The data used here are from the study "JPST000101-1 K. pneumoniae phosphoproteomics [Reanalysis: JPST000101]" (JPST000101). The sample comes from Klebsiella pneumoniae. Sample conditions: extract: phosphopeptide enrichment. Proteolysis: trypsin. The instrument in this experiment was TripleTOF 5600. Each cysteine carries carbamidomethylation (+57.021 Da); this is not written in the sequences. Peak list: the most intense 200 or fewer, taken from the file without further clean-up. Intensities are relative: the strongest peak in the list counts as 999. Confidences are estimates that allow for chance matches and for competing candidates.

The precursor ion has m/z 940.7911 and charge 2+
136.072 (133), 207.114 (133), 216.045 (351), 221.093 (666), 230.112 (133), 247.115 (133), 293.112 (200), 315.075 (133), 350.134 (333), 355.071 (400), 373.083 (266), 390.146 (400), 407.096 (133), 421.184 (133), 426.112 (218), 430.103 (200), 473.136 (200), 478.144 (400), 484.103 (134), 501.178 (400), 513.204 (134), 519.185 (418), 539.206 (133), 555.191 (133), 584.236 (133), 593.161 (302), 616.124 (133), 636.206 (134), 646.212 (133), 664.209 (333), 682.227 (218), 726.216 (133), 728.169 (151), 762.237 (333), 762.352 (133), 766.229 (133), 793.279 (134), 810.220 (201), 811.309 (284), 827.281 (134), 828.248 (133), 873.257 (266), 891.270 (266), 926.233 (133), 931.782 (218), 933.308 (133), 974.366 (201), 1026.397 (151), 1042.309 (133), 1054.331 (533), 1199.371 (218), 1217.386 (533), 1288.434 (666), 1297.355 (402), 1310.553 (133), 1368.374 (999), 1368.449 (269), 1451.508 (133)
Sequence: YGEYAY(ph)Y(ph)EYEY(ph)K, 0.40; alternatively YGEYAY(ph)YEY(ph)EY(ph)K, 0.25; alternatively YGEY(ph)AYY(ph)EYEY(ph)K, 0.15; alternatively YGEY(ph)AYYEY(ph)EY(ph)K, 0.15
These differ only in where the modification sits.
Measured neutral mass: 1879.568 Da
Ion assignments (first sequence):
- 221.09: b2
- 350.13: b3
- 390.15: y2
- 501.18: y3-H2O
- 513.20: b4
- 519.19: y3
- 584.24: b5
- 766.23: y9 2+
- 793.28: y5-H2O
- 811.31: y5
- 827.28: b6
- 931.78: prec-H2O 2+
- 1054.33: y6
- 1297.36: y7
- 1368.37: y8